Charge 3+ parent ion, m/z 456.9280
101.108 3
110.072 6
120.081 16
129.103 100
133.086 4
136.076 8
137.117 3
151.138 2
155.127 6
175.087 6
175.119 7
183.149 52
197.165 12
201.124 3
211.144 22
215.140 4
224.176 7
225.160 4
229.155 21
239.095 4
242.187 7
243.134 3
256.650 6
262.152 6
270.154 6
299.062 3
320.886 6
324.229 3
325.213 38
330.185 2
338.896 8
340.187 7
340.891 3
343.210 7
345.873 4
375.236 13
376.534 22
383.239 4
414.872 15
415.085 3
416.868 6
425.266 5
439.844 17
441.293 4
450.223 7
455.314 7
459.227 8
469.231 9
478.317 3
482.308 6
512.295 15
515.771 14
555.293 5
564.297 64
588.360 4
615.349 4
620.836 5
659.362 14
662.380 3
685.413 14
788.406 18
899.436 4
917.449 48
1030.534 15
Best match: KLPIQ(deam)EFHLSR [confident, 99%]
PTMs: deamidation on Q5
Theoretical neutral mass: 1367.7561 Da
Matched intensity: 44%
Bonds covered: 10 of 10
From protein: Flap endonuclease 1 (FEN1, P39748)
Position in protein: 201-211
Measured neutral mass: 1367.762 Da
Order taken from the database: none
Fragment annotation: 564.30 (y9++); 917.45 (y7); 376.53 (y9+++); 788.41 (y6); 120.08 (immonium F); 1030.53 (y8); 512.30 (y4); 515.77 (y8++); 659.36 (y5); 375.24 (y3); 469.23 (internal-PIQ(deam)E); 459.23 (y7++); 175.12 (y1); 224.18 (b2-H2O); 450.22 (y7-H2O++); 242.19 (b2); 340.19 (internal-PIQ(deam)); 262.15 (y2); 110.07 (immonium H); 256.65 (y4++); 620.84 (y10++); 555.29 (y9-H2O++); 899.44 (y7-H2O); 225.16 (b2-NH3); 324.23 (internal-LPI); 101.11 (a1); 330.19 (y5++)

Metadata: The sample comes from Homo sapiens. Enzymatic digestion was performed using trypsin. These are HCD spectra.